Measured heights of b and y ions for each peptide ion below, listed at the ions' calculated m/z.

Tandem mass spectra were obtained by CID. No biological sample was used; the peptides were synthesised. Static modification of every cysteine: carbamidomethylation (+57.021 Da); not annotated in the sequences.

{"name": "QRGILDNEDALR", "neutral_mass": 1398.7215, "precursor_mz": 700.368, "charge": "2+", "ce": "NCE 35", "msms": [[285.167,4,"b2"],[288.203,1,"y2"],[342.188,2,"b3"],[342.195,2,"b6++"],[359.180,50,"y6++"],[359.240,50,"y3"],[399.217,1,"b7++"],[455.272,2,"b4"],[473.235,1,"y8++"],[474.267,15,"y4"],[521.252,2,"b9++"],[556.770,1,"b10++"],[558.288,1,"y10++"],[568.357,6,"b5"],[603.310,2,"y5"],[613.312,1,"b11++"],[636.339,7,"y11++"],[683.383,100,"b6"],[717.353,80,"y6"],[797.426,2,"b7"],[832.380,13,"y7"],[926.469,9,"b8"],[945.464,10,"y8"],[1041.496,43,"b9"],[1058.548,2,"y9"],[1112.533,3,"b10"],[1115.569,20,"y10"],[1225.617,7,"b11"],[1271.670,1,"y11"]]}

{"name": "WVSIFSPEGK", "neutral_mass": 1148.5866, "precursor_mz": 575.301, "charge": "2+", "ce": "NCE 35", "msms": [[204.134,1,"y2"],[259.134,3,"y5++"],[286.155,24,"b2"],[333.177,1,"y3"],[373.187,5,"b3"],[389.211,1,"y7++"],[430.230,6,"y4"],[432.727,1,"y8++"],[482.261,1,"y9++"],[486.271,2,"b4"],[517.262,12,"y5"],[633.340,3,"b5"],[664.330,27,"y6"],[720.372,2,"b6"],[777.414,9,"y7"],[817.424,1,"b7"],[864.446,100,"y8"],[946.467,2,"b8"],[963.515,2,"y9"],[1003.488,1,"b9"]]}

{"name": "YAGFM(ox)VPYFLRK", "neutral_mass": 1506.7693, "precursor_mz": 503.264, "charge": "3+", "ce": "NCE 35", "msms": [[147.113,1,"y1"],[152.111,1,"y2++"],[235.108,9,"b2"],[282.187,1,"y4++"],[292.129,1,"b3"],[303.214,1,"y2"],[412.245,3,"y6++"],[416.298,1,"y3"],[439.198,1,"b4"],[461.779,1,"y7++"],[535.297,4,"y8++"],[563.366,1,"y4"],[586.233,1,"b5"],[608.831,4,"y9++"],[637.342,100,"y10++"],[672.860,24,"y11++"],[681.339,1,"b11++"],[685.301,1,"b6"],[726.430,1,"y5"],[782.354,1,"b7"],[823.482,2,"y6"],[922.551,1,"y7"],[945.417,1,"b8"],[1069.586,1,"y8"],[1205.570,1,"b10"]]}

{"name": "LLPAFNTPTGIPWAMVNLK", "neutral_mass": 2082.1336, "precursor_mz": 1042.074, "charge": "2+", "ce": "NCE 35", "msms": [[324.228,1,"b3"],[374.240,2,"y3"],[395.265,1,"b4"],[473.308,2,"y4"],[536.305,1,"y9++"],[542.334,2,"b5"],[564.815,1,"y10++"],[604.349,2,"y5"],[615.339,1,"y11++"],[656.377,1,"b6"],[663.866,1,"y12++"],[675.386,2,"y6"],[714.389,1,"y13++"],[757.424,4,"b7"],[771.411,1,"y14++"],[844.945,1,"y15++"],[854.477,1,"b8"],[861.465,1,"y7"],[880.464,1,"y16++"],[928.990,100,"y17++"],[955.525,1,"b9"],[958.518,39,"y8"],[985.532,2,"y18++"],[1012.546,1,"b10"],[1071.602,2,"y9"],[1125.630,14,"b11"],[1128.623,3,"y10"],[1222.683,1,"b12"],[1229.671,1,"y11"],[1326.724,32,"y12"],[1408.762,1,"b13"],[1427.771,6,"y13"],[1479.799,1,"b14"],[1541.814,6,"y14"],[1610.840,1,"b15"],[1688.883,2,"y15"],[1709.908,1,"b16"],[1759.920,1,"y16"],[1823.951,1,"b17"],[1856.973,1,"y17"],[1937.035,1,"b18"]]}

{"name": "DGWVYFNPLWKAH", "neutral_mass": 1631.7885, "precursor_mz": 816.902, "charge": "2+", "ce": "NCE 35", "msms": [[355.209,14,"y3"],[359.135,22,"b3"],[376.216,2,"y6++"],[433.238,1,"y7++"],[458.203,24,"b4"],[506.772,2,"y8++"],[541.288,18,"y4"],[588.303,15,"y9++"],[621.267,23,"b5"],[637.838,26,"y10++"],[654.372,5,"y5"],[730.877,15,"y11++"],[739.367,7,"b12++"],[751.425,88,"y6"],[759.388,67,"y12++"],[768.335,21,"b6"],[865.468,66,"y7"],[882.378,8,"b7"],[979.431,3,"b8"],[1012.536,71,"y8"],[1092.515,10,"b9"],[1175.600,100,"y9"],[1274.668,16,"y10"],[1278.594,13,"b10"],[1406.689,3,"b11"],[1460.747,10,"y11"],[1477.726,48,"b12"],[1517.769,1,"y12"]]}

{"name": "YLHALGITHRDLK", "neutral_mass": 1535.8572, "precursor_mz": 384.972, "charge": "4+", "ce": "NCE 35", "msms": [[147.113,5,"y1"],[188.116,1,"y3++"],[223.466,1,"y5+++"],[243.129,2,"b4++"],[257.149,2,"y6+++"],[260.197,39,"y2"],[266.166,1,"y4++"],[277.155,4,"b2"],[294.843,3,"y7+++"],[299.671,2,"b5++"],[328.182,1,"b6++"],[334.696,7,"y5++"],[351.545,2,"y9+++"],[375.224,1,"y3"],[375.224,1,"y10+++"],[385.219,1,"y6++"],[388.221,1,"b10+++"],[414.214,6,"b3"],[420.911,25,"y11+++"],[426.563,100,"b11+++"],[435.248,2,"b8++"],[441.761,3,"y7++"],[458.605,32,"y12+++"],[464.258,3,"b12+++"],[470.272,29,"y8++"],[485.251,3,"b4"],[503.777,3,"b9++"],[526.814,7,"y9++"],[531.325,1,"y4"],[562.333,7,"y10++"],[598.335,1,"b5"],[630.862,2,"y11++"],[639.341,1,"b11++"],[655.356,4,"b6"],[668.384,1,"y5"],[687.404,1,"y12++"],[768.440,1,"b7"],[769.432,1,"y6"],[869.488,1,"b8"],[882.516,1,"y7"]]}

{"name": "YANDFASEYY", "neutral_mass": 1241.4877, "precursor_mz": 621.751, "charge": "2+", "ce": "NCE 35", "msms": [[182.081,18,"y1"],[235.108,2,"b2"],[345.145,35,"y2"],[349.151,3,"b3"],[464.178,12,"b4"],[474.187,14,"y3"],[561.219,97,"y4"],[611.246,22,"b5"],[632.256,15,"y5"],[682.283,100,"b6"],[769.315,14,"b7"],[779.325,6,"y6"],[894.352,4,"y7"],[898.358,28,"b8"],[1008.395,1,"y8"],[1061.421,50,"b9"]]}

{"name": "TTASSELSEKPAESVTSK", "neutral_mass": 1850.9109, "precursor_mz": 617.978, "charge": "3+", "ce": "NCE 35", "msms": [[203.103,4,"b2"],[234.145,1,"y2"],[261.150,1,"y5++"],[274.140,1,"b3"],[325.671,1,"y6++"],[335.193,1,"y3"],[361.172,1,"b4"],[361.190,1,"y7++"],[409.716,4,"y8++"],[434.261,1,"y4"],[448.204,1,"b5"],[473.764,1,"y9++"],[517.754,2,"b10++"],[521.293,1,"y5"],[538.285,2,"y10++"],[566.280,1,"b11++"],[577.246,1,"b6"],[581.801,4,"y11++"],[638.343,3,"y12++"],[650.336,1,"y6"],[690.330,1,"b7"],[702.864,3,"y13++"],[709.836,1,"b14++"],[721.373,1,"y7"],[746.380,8,"y14++"],[759.370,1,"b15++"],[777.362,1,"b8"],[789.896,22,"y15++"],[809.894,1,"b16++"],[818.425,6,"y8"],[825.415,100,"y16++"],[853.410,1,"b17++"],[875.939,4,"y17++"],[906.405,1,"b9"],[946.520,1,"y9"],[1034.500,1,"b10"],[1162.595,1,"y11"],[1202.590,1,"b12"],[1275.679,1,"y12"]]}